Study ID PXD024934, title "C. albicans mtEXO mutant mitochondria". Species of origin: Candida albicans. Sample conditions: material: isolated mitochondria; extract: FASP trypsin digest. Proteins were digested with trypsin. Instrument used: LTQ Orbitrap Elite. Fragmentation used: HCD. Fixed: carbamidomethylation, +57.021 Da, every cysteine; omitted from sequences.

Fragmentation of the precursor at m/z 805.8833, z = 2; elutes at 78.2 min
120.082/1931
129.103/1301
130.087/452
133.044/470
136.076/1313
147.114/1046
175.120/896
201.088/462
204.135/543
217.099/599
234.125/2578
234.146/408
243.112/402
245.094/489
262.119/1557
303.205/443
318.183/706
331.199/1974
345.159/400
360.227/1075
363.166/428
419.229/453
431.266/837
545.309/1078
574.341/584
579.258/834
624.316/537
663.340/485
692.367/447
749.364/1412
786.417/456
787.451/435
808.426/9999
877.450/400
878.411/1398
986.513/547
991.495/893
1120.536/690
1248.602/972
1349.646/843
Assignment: NFTGAEIEGLCNSAK
Estimated probability: 0.99
Mods: only the fixed ones; Chemical formula: C67H107N19O25S; Matched intensity: 42%; Protein: Vesicular-fusion protein SEC18 (SEC18, P34732); Residues: 493-507; Species: Candida albicans; Neutral mass: 1609.752 Da
Explained peaks: 120.08 = imm. F, 129.10 = y(1)-H2O, 130.09 = y(1)-NH3, 133.04 = imm. C(cam), 147.11 = y(1), 234.13 = a(2), 245.09 = b(2)-NH3, 262.12 = b(2), 345.16 = b(3)-H2O, 363.17 = b(3), 419.23 = y(4), 579.26 = y(5), 749.36 = y(7), 878.41 = y(8), 991.50 = y(9), 1120.54 = y(10), 1248.60 = y(12), 1349.65 = y(13)